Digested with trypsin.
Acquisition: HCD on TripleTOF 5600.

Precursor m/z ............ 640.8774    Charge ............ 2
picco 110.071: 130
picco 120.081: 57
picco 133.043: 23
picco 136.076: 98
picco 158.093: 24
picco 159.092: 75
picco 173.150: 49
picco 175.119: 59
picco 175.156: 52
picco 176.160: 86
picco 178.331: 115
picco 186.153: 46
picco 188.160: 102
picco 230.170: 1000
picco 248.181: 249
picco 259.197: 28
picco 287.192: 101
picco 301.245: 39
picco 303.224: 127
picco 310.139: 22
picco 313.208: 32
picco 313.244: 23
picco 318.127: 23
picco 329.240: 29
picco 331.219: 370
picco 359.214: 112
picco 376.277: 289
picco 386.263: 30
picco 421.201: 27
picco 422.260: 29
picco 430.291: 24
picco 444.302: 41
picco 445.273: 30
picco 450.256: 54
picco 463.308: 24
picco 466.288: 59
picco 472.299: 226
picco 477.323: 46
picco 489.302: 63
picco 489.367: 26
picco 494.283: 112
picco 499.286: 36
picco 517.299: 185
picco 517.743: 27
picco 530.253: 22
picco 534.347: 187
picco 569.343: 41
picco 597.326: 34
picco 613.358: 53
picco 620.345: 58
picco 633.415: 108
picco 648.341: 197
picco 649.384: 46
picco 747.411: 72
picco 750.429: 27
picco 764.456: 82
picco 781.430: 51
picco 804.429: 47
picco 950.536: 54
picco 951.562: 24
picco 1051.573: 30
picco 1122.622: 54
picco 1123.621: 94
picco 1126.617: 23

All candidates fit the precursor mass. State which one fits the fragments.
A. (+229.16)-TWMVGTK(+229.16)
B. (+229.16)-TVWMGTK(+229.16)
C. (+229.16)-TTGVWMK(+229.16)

A
Series b and y, matched ions: 11 for A, 8 for B and 3 for C.

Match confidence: near certain, 99%
Interpreted peaks: {"immonium W": 159.092, "intact tag": 230.170, "a1": 303.224, "b1": 331.219, "y1": 376.277, "y2": 477.323, "a2": 489.302, "b2-H2O": 499.286, "b2": 517.299, "y3": 534.347, "a3": 620.345, "y4": 633.415, "b3": 648.341, "b4": 747.411, "y5": 764.456, "b5": 804.429, "y6": 950.536}